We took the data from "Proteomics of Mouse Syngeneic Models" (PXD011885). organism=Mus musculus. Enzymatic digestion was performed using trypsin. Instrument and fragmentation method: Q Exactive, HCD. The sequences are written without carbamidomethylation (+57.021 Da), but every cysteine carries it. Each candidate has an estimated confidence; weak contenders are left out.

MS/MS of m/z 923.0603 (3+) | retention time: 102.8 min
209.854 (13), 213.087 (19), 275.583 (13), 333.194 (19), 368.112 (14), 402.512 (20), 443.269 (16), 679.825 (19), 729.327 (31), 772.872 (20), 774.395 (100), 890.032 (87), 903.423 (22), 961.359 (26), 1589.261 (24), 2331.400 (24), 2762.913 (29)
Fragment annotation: 333.194 (y2+ +WK); 774.395 (y6+); 903.423 (y7+ +E); 729.327 (y12++); 961.359 (b8+)
Best hit: VPDSCCLEFSDSCGLHEPGTWWK
Confidence in the match: 0.60
Alternatives: another sequence or form (confidence 0.40)